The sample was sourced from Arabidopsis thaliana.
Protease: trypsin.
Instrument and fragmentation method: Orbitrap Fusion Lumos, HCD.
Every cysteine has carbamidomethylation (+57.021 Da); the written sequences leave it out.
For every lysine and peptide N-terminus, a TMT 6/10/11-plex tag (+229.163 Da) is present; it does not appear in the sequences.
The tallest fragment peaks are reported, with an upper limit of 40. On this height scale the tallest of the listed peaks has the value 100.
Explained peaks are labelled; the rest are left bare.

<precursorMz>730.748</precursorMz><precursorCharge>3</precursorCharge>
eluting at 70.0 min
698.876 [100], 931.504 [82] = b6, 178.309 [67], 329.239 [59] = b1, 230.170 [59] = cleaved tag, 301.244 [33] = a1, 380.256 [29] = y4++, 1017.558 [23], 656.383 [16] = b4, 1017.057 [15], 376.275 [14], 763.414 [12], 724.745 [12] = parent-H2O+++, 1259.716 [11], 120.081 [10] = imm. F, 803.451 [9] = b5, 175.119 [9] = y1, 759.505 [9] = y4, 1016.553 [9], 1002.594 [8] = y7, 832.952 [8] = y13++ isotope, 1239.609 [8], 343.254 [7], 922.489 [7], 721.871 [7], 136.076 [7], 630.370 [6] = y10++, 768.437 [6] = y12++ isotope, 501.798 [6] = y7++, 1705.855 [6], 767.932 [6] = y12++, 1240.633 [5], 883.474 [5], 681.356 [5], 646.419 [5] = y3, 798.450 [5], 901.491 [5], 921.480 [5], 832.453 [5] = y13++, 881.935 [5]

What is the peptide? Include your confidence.
* VPTEFQGTVAGDINKR (firm)

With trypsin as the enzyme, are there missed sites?
After K15; 1 in total.